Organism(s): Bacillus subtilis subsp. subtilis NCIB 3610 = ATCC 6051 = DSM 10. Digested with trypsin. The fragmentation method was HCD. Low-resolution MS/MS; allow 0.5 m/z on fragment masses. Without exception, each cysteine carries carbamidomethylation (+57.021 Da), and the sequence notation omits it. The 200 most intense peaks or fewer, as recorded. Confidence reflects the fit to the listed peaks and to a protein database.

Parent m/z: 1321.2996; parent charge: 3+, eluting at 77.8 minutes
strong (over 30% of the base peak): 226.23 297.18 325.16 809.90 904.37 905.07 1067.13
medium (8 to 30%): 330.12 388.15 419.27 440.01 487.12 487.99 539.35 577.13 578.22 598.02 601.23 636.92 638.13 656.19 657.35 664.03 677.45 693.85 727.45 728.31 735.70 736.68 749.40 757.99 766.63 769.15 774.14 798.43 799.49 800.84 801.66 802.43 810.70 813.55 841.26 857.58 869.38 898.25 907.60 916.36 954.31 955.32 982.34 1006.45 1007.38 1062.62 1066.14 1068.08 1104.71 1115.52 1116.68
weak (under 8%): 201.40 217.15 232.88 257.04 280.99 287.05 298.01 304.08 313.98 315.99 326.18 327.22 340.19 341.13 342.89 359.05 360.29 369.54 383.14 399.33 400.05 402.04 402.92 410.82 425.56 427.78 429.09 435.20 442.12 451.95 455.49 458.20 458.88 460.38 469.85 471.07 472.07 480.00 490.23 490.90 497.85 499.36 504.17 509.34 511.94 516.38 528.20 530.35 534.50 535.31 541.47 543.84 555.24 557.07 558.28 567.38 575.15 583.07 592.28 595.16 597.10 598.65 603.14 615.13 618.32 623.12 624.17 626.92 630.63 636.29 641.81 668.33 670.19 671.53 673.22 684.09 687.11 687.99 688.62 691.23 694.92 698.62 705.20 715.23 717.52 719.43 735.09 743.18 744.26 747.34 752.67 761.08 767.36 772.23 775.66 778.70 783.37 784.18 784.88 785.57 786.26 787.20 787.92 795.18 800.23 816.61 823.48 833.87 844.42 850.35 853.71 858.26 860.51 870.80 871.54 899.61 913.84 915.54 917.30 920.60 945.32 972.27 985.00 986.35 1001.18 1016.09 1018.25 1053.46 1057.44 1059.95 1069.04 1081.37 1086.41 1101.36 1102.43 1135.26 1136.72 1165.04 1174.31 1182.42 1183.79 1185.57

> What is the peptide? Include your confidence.
DSNAVYQHGIDALFSIVPGAVPLEDAFEHAAEYMER
Posterior probability: 99%
Other possibilities: none

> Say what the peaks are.
- 727.45: y5
- 798.43: y6
- 869.38: y7
- 1006.45: y8
- 677.45: y11²⁺
- 799.49: y13²⁺
- 904.37: y15²⁺
- 388.15: b4
- 487.12: b5
- 766.63: b14²⁺
- 809.90: b15²⁺
- 728.31: y5 iso1

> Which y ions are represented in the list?
y5, y6, y7, y8, y11, y13 and y15.